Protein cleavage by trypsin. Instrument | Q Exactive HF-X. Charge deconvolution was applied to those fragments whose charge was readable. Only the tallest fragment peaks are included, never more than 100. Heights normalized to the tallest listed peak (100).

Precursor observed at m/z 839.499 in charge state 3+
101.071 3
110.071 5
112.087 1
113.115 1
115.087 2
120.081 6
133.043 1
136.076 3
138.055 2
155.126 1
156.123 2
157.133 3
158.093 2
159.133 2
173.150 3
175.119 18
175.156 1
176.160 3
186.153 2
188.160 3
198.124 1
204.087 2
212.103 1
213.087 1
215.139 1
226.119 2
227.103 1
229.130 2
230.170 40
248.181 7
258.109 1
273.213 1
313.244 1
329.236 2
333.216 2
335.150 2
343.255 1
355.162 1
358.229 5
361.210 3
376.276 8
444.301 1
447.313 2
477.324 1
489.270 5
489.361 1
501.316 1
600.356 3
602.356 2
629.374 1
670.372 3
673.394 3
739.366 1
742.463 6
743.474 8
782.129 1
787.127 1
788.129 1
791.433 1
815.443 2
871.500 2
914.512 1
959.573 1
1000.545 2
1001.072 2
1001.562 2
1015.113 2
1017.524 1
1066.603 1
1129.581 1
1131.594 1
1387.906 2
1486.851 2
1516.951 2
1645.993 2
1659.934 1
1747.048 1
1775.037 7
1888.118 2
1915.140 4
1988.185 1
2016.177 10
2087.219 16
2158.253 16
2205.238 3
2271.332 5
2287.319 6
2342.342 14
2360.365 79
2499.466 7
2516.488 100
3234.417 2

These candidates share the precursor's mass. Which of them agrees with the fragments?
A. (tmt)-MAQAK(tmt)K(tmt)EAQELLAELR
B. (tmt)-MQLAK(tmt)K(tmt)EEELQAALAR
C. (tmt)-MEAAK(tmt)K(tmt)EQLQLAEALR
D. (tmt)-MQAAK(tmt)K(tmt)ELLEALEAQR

The answer is B, (tmt)-MQLAK(tmt)K(tmt)EEELQAALAR. Series b and y, matched ions: 4 for A, 22 for B, 5 for C and 4 for D.

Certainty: 0.99
Peak identities:
immonium Q: 101.071
immonium R-NH3: 112.087
y1-NH3: 158.093
y1: 175.119
y2-NH3: 229.130
tag ion: 230.170
a1: 333.216
b1: 361.210
b2: 489.270
y5: 501.316
b3: 602.356
y6: 629.374
b4: 673.394
y7: 742.463
y8: 871.500
y9: 1000.545
y10: 1129.581
b6: 1387.906
y11: 1486.851
b7: 1516.951
b8: 1645.993
a9: 1747.048
b9: 1775.037
b10: 1888.118
y13: 1915.140
a11: 1988.185
b11: 2016.177
b12: 2087.219
b13: 2158.253
b14: 2271.332
prec: 2516.488